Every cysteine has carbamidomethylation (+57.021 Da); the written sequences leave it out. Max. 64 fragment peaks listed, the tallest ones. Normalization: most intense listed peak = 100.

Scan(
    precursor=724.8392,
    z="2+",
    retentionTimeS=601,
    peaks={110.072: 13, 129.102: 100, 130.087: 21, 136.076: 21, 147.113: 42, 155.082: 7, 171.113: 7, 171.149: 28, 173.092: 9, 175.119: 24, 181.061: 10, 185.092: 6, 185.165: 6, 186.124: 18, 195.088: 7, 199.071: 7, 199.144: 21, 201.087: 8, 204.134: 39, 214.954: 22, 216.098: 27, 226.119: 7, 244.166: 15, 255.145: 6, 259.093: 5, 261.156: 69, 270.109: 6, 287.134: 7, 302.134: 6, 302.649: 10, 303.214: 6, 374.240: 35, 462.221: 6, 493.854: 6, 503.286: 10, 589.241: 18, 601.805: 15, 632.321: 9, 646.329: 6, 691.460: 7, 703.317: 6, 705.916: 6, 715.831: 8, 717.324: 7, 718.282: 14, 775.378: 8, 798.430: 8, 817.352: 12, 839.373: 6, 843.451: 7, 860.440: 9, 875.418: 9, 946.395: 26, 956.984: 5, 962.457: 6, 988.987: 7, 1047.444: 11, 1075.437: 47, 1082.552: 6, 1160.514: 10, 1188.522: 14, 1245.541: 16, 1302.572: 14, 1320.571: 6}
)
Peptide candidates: {"KEDTN(+0.98)EEQLWR": 0.50}
Observed mass: 1447.664 Da
Peak identities: 175.12: y1+, 589.24: b5+, 715.83: precursor-H2O++, 718.28: b6+, 860.44: y6+, 1302.57: y10-H2O+, 1320.57: y10+

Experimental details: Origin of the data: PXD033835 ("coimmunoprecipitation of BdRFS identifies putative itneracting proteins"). Organism(s): Brachypodium distachyon. Experimental condition: material: leaf; health: healthy; extract: co-immunoprecipitation eluate, in-gel trypsin digest. The protease used was trypsin. Measured on Q Exactive HF (HCD).